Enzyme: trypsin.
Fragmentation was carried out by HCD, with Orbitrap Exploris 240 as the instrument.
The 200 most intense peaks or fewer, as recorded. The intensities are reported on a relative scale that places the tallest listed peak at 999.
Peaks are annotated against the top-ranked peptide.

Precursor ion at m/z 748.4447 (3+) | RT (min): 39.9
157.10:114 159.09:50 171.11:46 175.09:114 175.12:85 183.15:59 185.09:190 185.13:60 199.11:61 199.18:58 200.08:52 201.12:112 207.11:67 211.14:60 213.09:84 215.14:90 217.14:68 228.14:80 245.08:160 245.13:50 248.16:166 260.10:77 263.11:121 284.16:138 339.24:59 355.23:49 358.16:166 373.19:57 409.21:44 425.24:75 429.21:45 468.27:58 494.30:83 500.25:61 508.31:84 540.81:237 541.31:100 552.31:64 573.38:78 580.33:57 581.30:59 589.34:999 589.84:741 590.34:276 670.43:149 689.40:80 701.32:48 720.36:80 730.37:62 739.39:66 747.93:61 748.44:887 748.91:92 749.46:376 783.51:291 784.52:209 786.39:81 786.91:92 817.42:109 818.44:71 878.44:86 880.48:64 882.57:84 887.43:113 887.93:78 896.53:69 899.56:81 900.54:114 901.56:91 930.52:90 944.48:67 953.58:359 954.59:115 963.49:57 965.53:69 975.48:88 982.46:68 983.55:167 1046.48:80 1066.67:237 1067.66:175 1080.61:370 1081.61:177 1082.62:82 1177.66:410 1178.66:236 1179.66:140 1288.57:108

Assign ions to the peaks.
248.16: y_2 +TK | 508.31: y_4 +FL | 896.53: y_8 | 983.55: y_9 +S | 1080.61: y_10 +P | 540.81: y_10^2 | 1177.66: y_11 +P | 589.34: y_11^2 | 185.09: b_2 +SP | 284.16: b_3 +V | 494.30: b_5 +PI | 953.58: b_9 | 1066.67: b_10 +I | 965.53: y_9-H2O | 580.33: y_11-H2O^2 | 157.10: a_2 | 748.44: parent^3 | 171.11: internal GI | 183.15: internal PI-CO | 185.13: internal AI | 211.14: internal PI | 215.14: internal LT | 339.24: internal PIK | 429.21: internal PPSF | 500.25: internal PPSFA | 670.43: internal PIKIFA | 589.84: y_11^2 isotope | 590.34: y_11^2 2nd isotope | 954.59: b_9 isotope | 1081.61: y_10 isotope | 1082.62: y_10 2nd isotope | 1178.66: y_11 isotope | 1179.66: y_11 2nd isotope

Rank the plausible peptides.
SPVPIKIFAIPPSFAGIFLTK
How sure: 99%